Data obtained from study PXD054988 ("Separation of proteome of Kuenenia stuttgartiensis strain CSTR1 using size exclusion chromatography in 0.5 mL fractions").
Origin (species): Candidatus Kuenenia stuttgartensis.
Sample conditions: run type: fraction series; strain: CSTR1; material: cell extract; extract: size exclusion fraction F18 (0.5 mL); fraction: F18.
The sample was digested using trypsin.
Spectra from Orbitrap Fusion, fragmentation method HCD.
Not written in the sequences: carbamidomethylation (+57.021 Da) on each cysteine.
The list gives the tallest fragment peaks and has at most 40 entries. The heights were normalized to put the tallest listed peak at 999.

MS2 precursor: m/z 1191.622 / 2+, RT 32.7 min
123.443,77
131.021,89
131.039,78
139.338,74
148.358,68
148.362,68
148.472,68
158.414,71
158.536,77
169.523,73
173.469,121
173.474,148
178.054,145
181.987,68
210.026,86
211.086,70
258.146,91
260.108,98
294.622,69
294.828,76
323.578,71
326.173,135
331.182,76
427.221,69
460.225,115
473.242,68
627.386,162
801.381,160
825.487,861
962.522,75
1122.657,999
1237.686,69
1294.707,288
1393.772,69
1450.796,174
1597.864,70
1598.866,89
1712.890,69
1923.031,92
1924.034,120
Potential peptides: {"AMGVTPIDFGVGDPTVPTPEIIR": "99%"}
Modifications: none
Chemical formula: C107H172N26O33S
Calculated monoisotopic mass: 2381.2301 Da
Bonds covered: 11 of 22
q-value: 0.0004
Species: Kuenenia stuttgartiensis
Measured neutral mass: 2381.229 Da
Order not shown by the fragments: A1-G3, V4-T5, P6-I7, P14-V16, P17-T18, P19-R23
Peak identities: int GVT at 258.15; b3 at 260.11; int PID at 326.17; int TPID at 427.22; b5 at 460.23; int PIDF at 473.24; y5 at 627.39; y7 at 825.49; y10 at 1122.66; y11 at 1237.69; y12 at 1294.71; y13 at 1393.77; y14 at 1450.80; y15 at 1597.86; y15 iso1 at 1598.87; y16 at 1712.89; y18 at 1923.03; y18 iso1 at 1924.03